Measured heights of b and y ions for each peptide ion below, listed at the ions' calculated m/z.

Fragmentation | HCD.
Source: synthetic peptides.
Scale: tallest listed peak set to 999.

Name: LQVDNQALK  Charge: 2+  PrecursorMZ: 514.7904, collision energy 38
147.113; 473 y1
242.150; 999 b2
260.197; 241 y2
331.234; 272 y3
341.218; 69 b3
459.293; 95 y4
573.336; 314 y5
688.362; 469 y6
787.431; 919 y7
915.489; 125 y8

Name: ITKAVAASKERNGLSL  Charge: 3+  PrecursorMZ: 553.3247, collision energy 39
132.102; 999 y1
215.139; 306 b2
219.134; 579 y2
414.271; 182 b4
622.852; 214 y12++
658.370; 336 y13++
659.383; 270 y6
663.878; 145 b13++
722.418; 179 y14++
763.936; 160 b15++
772.941; 124 y15++
788.426; 333 y7
916.521; 341 y8
1003.553; 503 y9
1074.590; 486 y10
1145.627; 644 y11
1244.696; 265 y12
1315.733; 240 y13

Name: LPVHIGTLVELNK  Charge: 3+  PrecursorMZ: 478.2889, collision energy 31
131.081; 59 y2++
147.113; 999 y1
211.144; 167 b2
261.156; 204 y2
359.716; 63 b7++
374.240; 125 y3
416.258; 229 b8++
447.271; 151 b4
503.282; 307 y4
562.327; 244 y10++
602.351; 258 y5
660.388; 375 y12++
718.425; 144 b7
816.483; 84 y7
873.504; 214 y8
986.588; 70 y9

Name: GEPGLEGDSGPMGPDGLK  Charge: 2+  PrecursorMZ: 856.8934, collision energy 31
147.113; 83 y1
187.071; 40 b2
260.197; 14 y2
317.218; 100 y3
341.146; 44 b4
454.230; 77 b5
529.298; 80 y5
583.272; 42 b6
586.320; 219 y6
717.360; 19 y7
763.861; 999 y16++
814.413; 124 y8
828.383; 14 y17++
871.434; 140 y9
958.466; 219 y10
1073.493; 68 y11
1130.515; 351 y12
1259.557; 214 y13
1372.641; 21 y14
1429.663; 61 y15
1526.716; 22 y16

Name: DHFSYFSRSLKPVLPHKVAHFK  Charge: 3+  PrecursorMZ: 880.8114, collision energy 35
147.113; 131 y1
253.093; 999 b2
294.181; 174 y2
400.162; 270 b3
431.240; 96 y3
433.753; 44 y7++
482.280; 82 y8++
487.194; 47 b4
502.277; 116 y4
564.249; 24 b9++
601.346; 89 y5
636.882; 29 y11++
684.838; 45 b11++
729.441; 94 y6
733.365; 40 b12++
839.441; 21 b14++
866.500; 56 y7
963.552; 264 y8
1076.636; 34 y9
1077.620; 27 y18++
1121.136; 73 y19++
1194.671; 83 y20++
1272.758; 65 y11
1368.670; 34 b11

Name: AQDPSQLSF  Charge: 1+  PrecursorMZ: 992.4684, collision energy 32
166.086; 70 y1
200.103; 319 b2
253.118; 148 y2
315.130; 777 b3
366.202; 44 y3
412.183; 63 b4
494.261; 144 y4
499.215; 324 b5
581.293; 40 y5
627.273; 746 b6
678.346; 907 y6
740.357; 999 b7
793.373; 176 y7
827.389; 230 b8

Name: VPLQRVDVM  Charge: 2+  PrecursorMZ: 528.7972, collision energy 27
150.058; 185 y1
197.128; 125 b2
249.127; 54 y2
310.213; 174 b3
404.737; 185 b7++
430.737; 37 y7++
454.272; 61 b8++
479.263; 999 y8++
619.323; 49 y5
747.382; 152 y6
808.468; 151 b7
860.466; 275 y7
907.536; 101 b8
957.519; 211 y8

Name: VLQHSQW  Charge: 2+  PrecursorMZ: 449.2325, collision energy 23
205.097; 912 y1
213.160; 614 b2
341.218; 45 b3
347.188; 108 b6++
399.698; 93 y6++
420.188; 52 y3
478.277; 81 b4
557.247; 133 y4
565.309; 154 b5
685.305; 910 y5
693.368; 999 b6
798.389; 499 y6

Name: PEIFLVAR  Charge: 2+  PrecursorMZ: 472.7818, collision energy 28
175.119; 62 y1
227.103; 999 b2
303.192; 12 y5++
340.187; 292 b3
345.224; 139 y3
458.309; 282 y4
487.255; 67 b4
600.339; 31 b5
605.377; 790 y5
699.408; 16 b6
718.461; 968 y6
770.445; 7 b7
847.504; 488 y7

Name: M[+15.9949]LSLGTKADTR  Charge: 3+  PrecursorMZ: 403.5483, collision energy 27
175.119; 62 y1
231.619; 14 y4++
261.127; 81 b2
276.167; 999 y2
295.666; 88 y5++
346.190; 64 y6++
348.159; 20 b3
374.701; 434 y7++
391.194; 121 y3
431.243; 125 y8++
462.231; 341 y4
474.759; 453 y9++
531.301; 131 y10++
590.326; 83 y5
691.373; 26 y6
748.395; 127 y7
861.479; 20 y8

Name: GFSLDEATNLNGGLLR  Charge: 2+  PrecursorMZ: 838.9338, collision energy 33
175.119; 204 y1
205.097; 297 b2
288.203; 97 y2
292.129; 553 b3
401.287; 26 y3
405.213; 32 b4
458.309; 102 y4
515.330; 999 y5
520.240; 51 b5
629.373; 33 y6
649.283; 32 b6
720.320; 40 b7
742.457; 19 y7
821.368; 29 b8
856.500; 26 y8
935.411; 9 b9
957.548; 44 y9
1028.585; 40 y10
1048.495; 26 b10
1157.627; 21 y11